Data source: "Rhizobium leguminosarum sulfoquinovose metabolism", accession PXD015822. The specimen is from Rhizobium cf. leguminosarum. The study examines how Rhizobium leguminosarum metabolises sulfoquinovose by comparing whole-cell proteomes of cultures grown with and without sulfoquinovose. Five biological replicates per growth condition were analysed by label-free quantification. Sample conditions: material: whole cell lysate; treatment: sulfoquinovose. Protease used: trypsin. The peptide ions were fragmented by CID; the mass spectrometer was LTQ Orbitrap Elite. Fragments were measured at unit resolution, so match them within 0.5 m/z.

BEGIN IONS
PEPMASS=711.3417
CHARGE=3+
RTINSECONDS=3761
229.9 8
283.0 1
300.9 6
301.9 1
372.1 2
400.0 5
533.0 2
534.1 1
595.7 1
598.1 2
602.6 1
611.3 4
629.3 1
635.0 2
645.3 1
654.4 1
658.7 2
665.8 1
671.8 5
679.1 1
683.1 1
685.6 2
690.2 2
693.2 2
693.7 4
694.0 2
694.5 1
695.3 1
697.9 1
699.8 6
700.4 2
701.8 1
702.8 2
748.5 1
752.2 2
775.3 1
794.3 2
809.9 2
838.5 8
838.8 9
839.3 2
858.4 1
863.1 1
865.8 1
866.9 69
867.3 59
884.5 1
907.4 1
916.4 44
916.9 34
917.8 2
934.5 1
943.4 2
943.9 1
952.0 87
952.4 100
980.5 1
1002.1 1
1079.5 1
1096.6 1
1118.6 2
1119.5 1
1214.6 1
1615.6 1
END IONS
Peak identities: y13^2+ at 752.2; y14^2+ at 809.9; y15^2+ at 838.8; y16^2+ at 866.9; y17^2+ at 916.4; y18^2+ at 952.4; b2 at 229.9; b3 at 300.9; b4 at 400.0
Best candidate: TQAVGGDNLSAWEIYTHGGR
Est. probability: 99%
PTMs: none
Calculated mass: 2131.0083 Da
Error: -2.3 ppm
Share of listed intensity explained: 48%
Bonds covered: 6 of 19
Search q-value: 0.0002
Precursor neutral mass: 2131.003 Da
Stretches of unproven order: T1-Q2, N8-R20